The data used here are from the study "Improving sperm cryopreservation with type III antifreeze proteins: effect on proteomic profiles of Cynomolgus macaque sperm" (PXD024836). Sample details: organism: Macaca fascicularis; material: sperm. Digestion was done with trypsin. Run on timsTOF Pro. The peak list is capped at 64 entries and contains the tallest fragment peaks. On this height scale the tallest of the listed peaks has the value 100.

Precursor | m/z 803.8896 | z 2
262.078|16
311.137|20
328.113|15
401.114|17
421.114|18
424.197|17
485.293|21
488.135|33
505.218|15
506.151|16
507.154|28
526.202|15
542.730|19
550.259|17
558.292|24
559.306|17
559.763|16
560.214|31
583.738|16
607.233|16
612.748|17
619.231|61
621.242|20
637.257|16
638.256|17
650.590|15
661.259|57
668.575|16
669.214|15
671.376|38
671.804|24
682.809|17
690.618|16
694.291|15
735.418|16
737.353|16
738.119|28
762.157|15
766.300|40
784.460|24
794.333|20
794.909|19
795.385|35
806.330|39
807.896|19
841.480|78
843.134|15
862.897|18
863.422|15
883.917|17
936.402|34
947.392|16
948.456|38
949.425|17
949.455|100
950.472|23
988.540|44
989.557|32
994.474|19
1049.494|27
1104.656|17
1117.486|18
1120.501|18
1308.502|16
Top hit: TC[+57.0215]DELFGIINPATR 0.90
Precursor error: -10.9 ppm
Explained intensity: 29%
Cleavages seen: 6 of 13
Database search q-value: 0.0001
Observed mass: 1605.765 Da
Cleavage: one end was not made by the enzyme
Ion assignments: 488.135 (b4-H2O); 506.151 (b4); 558.292 (y5); 619.231 (b5); 671.376 (y6); 766.300 (b6); 784.460 (y7); 795.385 (precursor-NH3(2+)); 841.480 (y8); 936.402 (b8); 988.540 (y9); 1049.494 (b9)